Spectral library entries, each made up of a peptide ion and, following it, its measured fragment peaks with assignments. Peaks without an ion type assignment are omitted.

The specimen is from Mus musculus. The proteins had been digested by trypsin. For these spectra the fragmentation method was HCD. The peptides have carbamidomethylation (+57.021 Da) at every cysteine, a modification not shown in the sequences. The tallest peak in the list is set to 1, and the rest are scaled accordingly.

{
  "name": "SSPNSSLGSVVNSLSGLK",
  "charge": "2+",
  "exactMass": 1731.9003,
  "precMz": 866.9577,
  "Mz": [129.102, 130.086, 147.113, 281.124, 299.135, 404.252, 718.412, 779.925, 817.484, 1003.581, 1060.595, 1173.688, 1260.713],
  "y": [0.43, 0.17, 0.36, 0.16, 0.33, 0.21, 0.19, 0.14, 0.16, 0.18, 1.00, 0.19, 0.15],
  "ion": ["y1-H2O", "y1-NH3", "y1", "SPN-H2O internal", "SPN internal", "y4", "y7", "y16^2", "y8", "y10", "y11", "y12", "y13"]
}
Estimated confidence: 99%

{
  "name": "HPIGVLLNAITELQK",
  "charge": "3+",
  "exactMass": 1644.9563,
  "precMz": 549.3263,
  "Mz": [129.102, 147.113, 197.129, 215.139, 228.134, 231.097, 235.119, 242.150, 257.161, 258.145, 275.172, 330.193, 344.182, 367.234, 388.255, 480.319, 486.284, 504.293, 517.298, 589.385, 599.368, 617.377, 618.345, 730.461, 731.433, 802.469, 844.506, 915.543, 916.508],
  "y": [0.29, 0.23, 0.17, 0.14, 0.22, 0.30, 0.40, 0.17, 0.14, 0.27, 0.18, 0.29, 0.23, 0.19, 0.25, 0.15, 0.12, 0.48, 0.16, 0.14, 0.35, 1.00, 0.97, 0.34, 0.48, 0.20, 0.18, 0.14, 0.23],
  "ion": ["y1-H2O", "y1", "IT-H2O internal", "IT internal", "LN internal", "TE internal", "b2", "LQ internal", "y2-H2O", "y2-NH3", "y2", "b3-H2O", "ITE internal", "PIGV internal", "y3", "PIGVL internal", "b5-H2O", "b5", "y4", "a6", "b6-H2O", "b6", "y5", "b7", "y6", "y7", "b8", "b9", "y8"]
}
Estimated confidence: 99%

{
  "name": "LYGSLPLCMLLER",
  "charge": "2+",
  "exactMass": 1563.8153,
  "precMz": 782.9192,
  "Mz": [136.076, 175.119, 215.139, 243.134, 249.160, 277.155, 290.114, 308.124, 334.176, 403.199, 421.209, 516.276, 821.401, 934.486, 1031.539, 1144.627, 1288.679],
  "y": [0.43, 0.22, 0.09, 0.09, 0.34, 0.16, 0.10, 0.09, 0.07, 0.14, 0.07, 0.11, 0.12, 0.09, 1.00, 0.08, 0.25],
  "ion": ["Y immonium", "y1", "LE-CO internal", "LE internal", "a2", "b2", "YGS-H2O internal", "YGS internal", "b3", "b4-H2O", "b4", "y8^2", "y6", "y7", "y8", "y9", "y11"]
}
Estimated confidence: 99%

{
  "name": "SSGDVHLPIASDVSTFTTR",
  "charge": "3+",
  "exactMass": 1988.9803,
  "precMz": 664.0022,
  "Mz": [147.077, 175.072, 175.119, 187.108, 377.215, 524.284, 534.263, 583.248, 625.332, 668.335, 696.331, 712.364, 811.428, 906.464, 926.465, 1013.495, 1067.519, 1179.572],
  "y": [0.11, 0.11, 0.26, 0.11, 0.12, 0.20, 0.96, 0.17, 0.30, 0.14, 0.46, 1.00, 0.25, 0.11, 0.10, 0.17, 0.66, 0.12],
  "ion": ["a2", "b2", "y1", "VS internal", "y3", "y4", "y10-NH3^2", "b6", "y5", "a7", "b7", "y6", "y7", "b9", "y8", "y9", "y10-NH3", "b12"]
}
Estimated confidence: 99%

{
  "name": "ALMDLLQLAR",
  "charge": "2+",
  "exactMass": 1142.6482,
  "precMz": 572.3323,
  "Mz": [86.097, 101.071, 104.053, 112.087, 157.134, 158.092, 175.119, 185.129, 201.123, 229.119, 246.156, 247.075, 359.240, 360.159, 431.197, 470.272, 487.299, 600.383, 713.468, 828.494, 959.535],
  "y": [0.84, 0.12, 0.37, 0.04, 1.00, 0.06, 0.27, 0.49, 0.06, 0.05, 0.13, 0.16, 0.10, 0.15, 0.12, 0.05, 0.34, 0.47, 0.36, 0.56, 0.46],
  "ion": ["L/I immonium", "Q immonium", "M immonium", "R-NH3 immonium", "a2", "y1-NH3", "y1", "b2", "DL-CO internal", "DL internal", "y2", "MD internal", "y3", "LMD internal", "b4", "y4-NH3", "y4", "y5", "y6", "y7", "y8"]
}
Estimated confidence: 99%